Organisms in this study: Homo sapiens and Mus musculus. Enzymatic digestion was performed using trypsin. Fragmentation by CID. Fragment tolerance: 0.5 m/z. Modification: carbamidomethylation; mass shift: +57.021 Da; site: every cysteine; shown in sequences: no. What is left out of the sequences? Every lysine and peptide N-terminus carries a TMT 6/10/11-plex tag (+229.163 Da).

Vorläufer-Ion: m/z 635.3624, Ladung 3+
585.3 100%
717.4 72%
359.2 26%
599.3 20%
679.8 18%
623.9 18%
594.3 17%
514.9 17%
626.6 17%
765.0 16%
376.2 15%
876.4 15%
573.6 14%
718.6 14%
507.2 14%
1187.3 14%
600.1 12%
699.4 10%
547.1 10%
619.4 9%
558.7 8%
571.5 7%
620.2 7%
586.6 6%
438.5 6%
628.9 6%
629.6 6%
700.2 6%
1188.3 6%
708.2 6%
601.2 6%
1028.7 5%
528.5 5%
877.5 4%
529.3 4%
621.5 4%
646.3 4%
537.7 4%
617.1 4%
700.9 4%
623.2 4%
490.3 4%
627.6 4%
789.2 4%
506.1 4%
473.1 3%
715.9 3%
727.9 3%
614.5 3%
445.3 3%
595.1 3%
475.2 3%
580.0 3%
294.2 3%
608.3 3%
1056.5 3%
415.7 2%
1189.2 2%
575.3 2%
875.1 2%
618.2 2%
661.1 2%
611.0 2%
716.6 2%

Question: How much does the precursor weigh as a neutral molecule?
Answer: Computed: 1903.065 Da. Method: (m/z − 1.00728) × 3.

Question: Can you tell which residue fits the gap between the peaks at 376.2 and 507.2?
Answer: A gap of 131.0 fits methionine (M), residue mass 131.0.

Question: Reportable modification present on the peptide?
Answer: None.

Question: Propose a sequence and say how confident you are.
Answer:
#1 SQPGNYPTLPLMK (prob. 0.99)

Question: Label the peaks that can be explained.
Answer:
- 359.2: y1-NH3 or y4^2
- 376.2: y1
- 415.7: y5^2
- 445.3: b2
- 490.3: y2-NH3
- 507.2: y2
- 514.9: y7^2
- 537.7: b8^2
- 585.3: b9-H2O^2
- 594.3: b9^2
- 599.3: b4
- 699.4: y4-H2O or b11^2
- 717.4: y4
- 718.6: y4 isotope
- 765.0: b12^2
- 876.4: b6
- 877.5: b6 isotope
- 1028.7: y7
- 1056.5: b8-H2O

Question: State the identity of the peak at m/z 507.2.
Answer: Peak at m/z 507.2, assigned y2: the last 2 residues (MK), charge 1+.

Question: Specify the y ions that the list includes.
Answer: y1, y2, y4, y5 and y7.

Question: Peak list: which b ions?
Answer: b2, b4, b6, b8, b9 and b12.

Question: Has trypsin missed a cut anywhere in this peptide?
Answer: Missed sites: 0.